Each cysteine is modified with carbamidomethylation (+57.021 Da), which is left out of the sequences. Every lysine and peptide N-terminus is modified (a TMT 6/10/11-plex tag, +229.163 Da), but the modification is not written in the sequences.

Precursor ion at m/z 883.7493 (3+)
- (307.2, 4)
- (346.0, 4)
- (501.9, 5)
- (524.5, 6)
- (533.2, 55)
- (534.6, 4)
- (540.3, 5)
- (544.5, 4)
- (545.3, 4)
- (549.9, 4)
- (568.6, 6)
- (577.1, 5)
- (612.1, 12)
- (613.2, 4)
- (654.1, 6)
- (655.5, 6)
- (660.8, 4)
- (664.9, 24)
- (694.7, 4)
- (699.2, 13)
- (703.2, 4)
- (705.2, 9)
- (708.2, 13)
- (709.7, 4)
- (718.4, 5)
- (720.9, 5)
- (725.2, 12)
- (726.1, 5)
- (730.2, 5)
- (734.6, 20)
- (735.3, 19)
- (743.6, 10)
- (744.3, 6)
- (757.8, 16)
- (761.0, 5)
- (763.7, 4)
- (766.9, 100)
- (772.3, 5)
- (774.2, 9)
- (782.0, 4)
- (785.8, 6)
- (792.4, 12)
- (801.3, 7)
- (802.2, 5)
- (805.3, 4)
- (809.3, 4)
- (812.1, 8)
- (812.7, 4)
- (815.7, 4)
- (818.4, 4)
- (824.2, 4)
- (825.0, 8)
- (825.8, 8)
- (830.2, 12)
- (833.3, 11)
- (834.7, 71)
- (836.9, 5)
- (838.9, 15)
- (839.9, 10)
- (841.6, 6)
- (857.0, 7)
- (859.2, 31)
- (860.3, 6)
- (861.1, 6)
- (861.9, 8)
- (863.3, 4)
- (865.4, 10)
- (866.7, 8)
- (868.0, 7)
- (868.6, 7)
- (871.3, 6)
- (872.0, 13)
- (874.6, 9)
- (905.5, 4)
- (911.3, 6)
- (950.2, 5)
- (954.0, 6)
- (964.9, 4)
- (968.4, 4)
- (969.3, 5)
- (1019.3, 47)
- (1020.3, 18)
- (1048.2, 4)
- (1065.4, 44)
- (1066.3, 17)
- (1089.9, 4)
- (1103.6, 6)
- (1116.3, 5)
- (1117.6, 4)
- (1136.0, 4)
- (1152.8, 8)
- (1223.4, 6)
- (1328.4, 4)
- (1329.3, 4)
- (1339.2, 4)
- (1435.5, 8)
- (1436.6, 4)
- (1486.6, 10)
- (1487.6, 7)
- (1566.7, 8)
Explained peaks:
mz,ion
346.0,y4
540.3,y6
654.1,y7
725.2,y8
824.2,y9
911.3,y10
968.4,y11
1065.4,y12
533.2,y12^2
1223.4,y14
612.1,y14^2
1435.5,y16
718.4,y16^2
766.9,y17^2
577.1,b3
705.2,b4
1117.6,b8
801.3,y18-H3PO4^2
836.9,y19-H3PO4^2
1019.3,b8-H3PO4
664.9,b11-H3PO4^2
1486.6,b13-H3PO4
743.6,b13-H3PO4^2
1103.6,b21-H3PO4^2
708.2,b12-H3PO4^2 or y8-NH3
757.8,y17-H2O^2 or b12^2
792.4,b5 or b14-H3PO4^2
726.1,y8 isotope
1020.3,b8-H3PO4 isotope
1066.3,y12 isotope
1436.6,y16 isotope
1487.6,b13-H3PO4 isotope
Proposed sequence: IAYQSSAS[+79.9663]PPDSAPGSVANGHGGGR - probable, 95%
PTMs: phosphorylation on S8; Molecular formula: C105[13C]4H171N33[15N]O41P; Calculated monoisotopic mass: 2648.2183 Da; Precursor mass error: +2.9 ppm; Bonds covered: 13 of 24; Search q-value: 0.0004; Protein match: Ubiquitin-associated protein 2 (Ubap2, Q91VX2); Protein positions: 627-651

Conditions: The sample originates from Mus musculus. The sample: strain: Collaborative Cross strains (mixed in multiplex); material: liver; treatment: fasted 6 hours; extract: Fe-NTA phosphopeptide enrichment; multiplexed samples: male and female mice of 58 Collaborative Cross strains plus pooled reference. The proteins were cleaved with trypsin. Fragmentation was carried out by CID. MS2 resolution: low (0.5 m/z tolerance).